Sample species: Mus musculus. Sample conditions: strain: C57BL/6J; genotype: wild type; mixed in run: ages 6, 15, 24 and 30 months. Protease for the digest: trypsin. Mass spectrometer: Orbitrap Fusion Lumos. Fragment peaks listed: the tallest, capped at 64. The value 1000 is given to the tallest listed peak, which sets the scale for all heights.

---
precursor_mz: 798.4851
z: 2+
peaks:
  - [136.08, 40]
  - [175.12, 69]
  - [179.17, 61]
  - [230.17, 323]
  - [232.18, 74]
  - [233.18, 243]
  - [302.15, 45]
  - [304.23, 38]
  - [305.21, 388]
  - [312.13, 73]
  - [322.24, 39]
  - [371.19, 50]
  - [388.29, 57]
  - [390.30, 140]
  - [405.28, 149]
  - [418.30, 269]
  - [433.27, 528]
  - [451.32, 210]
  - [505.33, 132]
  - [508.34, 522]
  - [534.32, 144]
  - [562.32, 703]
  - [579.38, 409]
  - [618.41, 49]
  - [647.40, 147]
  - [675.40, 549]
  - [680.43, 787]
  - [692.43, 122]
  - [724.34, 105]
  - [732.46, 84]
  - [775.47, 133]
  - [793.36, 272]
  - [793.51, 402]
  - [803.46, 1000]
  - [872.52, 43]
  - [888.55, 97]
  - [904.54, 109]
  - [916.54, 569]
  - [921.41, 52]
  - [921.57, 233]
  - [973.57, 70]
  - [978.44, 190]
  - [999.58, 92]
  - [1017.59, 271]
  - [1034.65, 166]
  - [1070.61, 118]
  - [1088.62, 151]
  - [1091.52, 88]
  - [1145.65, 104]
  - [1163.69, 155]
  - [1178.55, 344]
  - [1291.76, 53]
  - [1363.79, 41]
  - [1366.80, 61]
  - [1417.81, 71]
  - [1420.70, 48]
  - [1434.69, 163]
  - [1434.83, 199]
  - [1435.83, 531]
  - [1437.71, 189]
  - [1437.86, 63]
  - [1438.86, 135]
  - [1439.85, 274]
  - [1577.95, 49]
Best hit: [+304.2071]-QELQITAGK[+304.2071]
Certainty: 99%
PTMs: a TMTpro tag on the N-terminus and a TMTpro tag on K9; Molecular formula: C58[13C]14H124N14[15N]4O21; Precursor mass error: +1.1 ppm; Cleavages seen: 8 of 8; From protein: Keratin, type II cytoskeletal 1b (Krt77, Q6IFZ6); Species: Mus musculus; Measured neutral mass: 1594.956 Da; Order not fixed by the main ion series: none
Fragment ions: 451.32 is y1+, 508.34 is y2+, 579.38 is y3+, 680.43 is y4+, 793.51 is y5+, 921.57 is y6+, 1034.65 is y7+, 1163.69 is y8+, 433.27 is b1+, 562.32 is b2+, 675.40 is b3+, 803.46 is b4+, 916.54 is b5+, 1017.59 is b6+, 1088.62 is b7+, 1145.65 is b8+, 904.54 is y6-NH3+, 999.58 is b6-H2O+, 1070.61 is b7-H2O+, 405.28 is a1+, 534.32 is a2+, 647.40 is a3+, 775.47 is a4+, 888.55 is a5+, 371.19 is int(ELQ), 305.21 is intact tag